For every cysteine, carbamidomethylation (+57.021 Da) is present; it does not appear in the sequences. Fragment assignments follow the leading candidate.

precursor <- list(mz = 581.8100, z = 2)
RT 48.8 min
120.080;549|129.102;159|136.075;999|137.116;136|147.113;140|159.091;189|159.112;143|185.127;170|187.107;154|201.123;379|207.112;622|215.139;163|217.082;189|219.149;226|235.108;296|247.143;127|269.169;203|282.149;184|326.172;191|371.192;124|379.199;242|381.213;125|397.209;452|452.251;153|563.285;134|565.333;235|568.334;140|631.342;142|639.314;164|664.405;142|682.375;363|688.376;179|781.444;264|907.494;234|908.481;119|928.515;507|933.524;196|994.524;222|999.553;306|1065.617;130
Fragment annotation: 269.169 -> y2 | 568.334 -> y4 | 682.375 -> y5 | 781.444 -> y6 | 928.515 -> y7 | 999.553 -> y8 | 235.108 -> b2 | 137.116 -> y1-H2O | 207.112 -> a2 | 219.149 -> int FV-CO | 247.143 -> int FV | 120.080 -> F immonium | 136.075 -> Y immonium | 159.091 -> W immonium
First choice: YAFVNWINK(+8.01)
Reliability: 99%
Mods: a heavy SILAC label on K9
Calculated monoisotopic mass: 1161.6062 Da
Precursor error: -0.7 ppm
Matched intensity: 50%
Bond coverage: 6 of 8
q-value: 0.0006
Stretches of unproven order: W6-I7, N8-K9

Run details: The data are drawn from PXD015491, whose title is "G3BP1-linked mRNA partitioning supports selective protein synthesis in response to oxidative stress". Organism of origin: Homo sapiens. The sample: strain: PC-3; material: cells; extract: streptavidin pull-down of APEX-biotinylated proteins; silac mix: light empty-vector APEX control and heavy APEX-G3BP1. Protein digestion was performed with trypsin. The instrument in this experiment was Orbitrap Fusion Lumos; ions were fragmented by HCD.